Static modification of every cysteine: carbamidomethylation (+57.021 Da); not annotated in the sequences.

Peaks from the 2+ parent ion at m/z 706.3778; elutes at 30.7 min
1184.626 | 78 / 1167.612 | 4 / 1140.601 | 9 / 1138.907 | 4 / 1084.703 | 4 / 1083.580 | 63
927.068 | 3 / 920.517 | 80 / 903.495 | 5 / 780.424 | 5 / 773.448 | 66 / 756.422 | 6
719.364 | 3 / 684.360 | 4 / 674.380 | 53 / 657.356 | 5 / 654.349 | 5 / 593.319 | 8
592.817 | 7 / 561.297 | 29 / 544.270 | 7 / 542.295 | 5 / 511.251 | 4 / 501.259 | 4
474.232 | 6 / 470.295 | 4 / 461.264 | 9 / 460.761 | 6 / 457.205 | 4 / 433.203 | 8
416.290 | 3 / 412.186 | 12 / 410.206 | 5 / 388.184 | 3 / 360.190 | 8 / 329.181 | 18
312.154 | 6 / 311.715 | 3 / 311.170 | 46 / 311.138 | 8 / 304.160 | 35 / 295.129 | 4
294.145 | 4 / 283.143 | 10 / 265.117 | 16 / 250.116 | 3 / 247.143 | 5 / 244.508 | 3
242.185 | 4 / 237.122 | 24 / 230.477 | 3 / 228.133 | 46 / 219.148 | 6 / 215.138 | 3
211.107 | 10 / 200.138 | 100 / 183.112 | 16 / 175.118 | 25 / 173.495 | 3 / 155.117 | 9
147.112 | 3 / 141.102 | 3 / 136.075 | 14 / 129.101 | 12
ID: NLTYFVIKEER
Conf.: 0.99
Precursor mass error: -6.8 ppm
Bond coverage: 9 of 10
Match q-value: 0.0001
Protein: Candidate alpha-glucosidase Glycoside hydrolase family 97 (Fjoh_1400, A5FK37)
Species: Flavobacterium johnsoniae
Neutral mass: 1410.741 Da
Order not fixed by the main ion series: N1-L2
Fragment ions:
a2 200.14
y7 920.52
y9 1184.63
y6 773.45
y8 1083.58
y5 674.38
b3-H2O 311.17
b2 228.13
y2 304.16
y4 561.30
y1 175.12
internal-TY-CO 237.12
b3 329.18
internal-TY 265.12
immonium Y 136.08
internal-TYF 412.19
internal-YF-CO 283.14
b2-NH3 211.11
internal-YF 311.14
y9²⁺ isotope 593.32
y3 433.20
y4-NH3 544.27
y9²⁺ 592.82
y6-NH3 756.42
y7²⁺ 460.76
b3-NH3 312.15
internal-FV-CO 219.15
b4-H2O 474.23
internal-YFV 410.21
y7-NH3 903.50
y8²⁺ 542.30
internal-FV 247.14
y5-NH3 657.36
internal-VIKE 470.30
internal-IK 242.19
internal-TYFV 511.25
internal-LT 215.14

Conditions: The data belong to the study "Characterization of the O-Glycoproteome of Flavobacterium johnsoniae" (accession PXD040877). Source species: Flavobacterium johnsoniae UW101. Recorded for this sample: strain: UW101; material: soluble fraction; extract: SDS-PAGE gel bands, trypsin digest. enzyme=trypsin. The spectra were recorded on Orbitrap Fusion Lumos.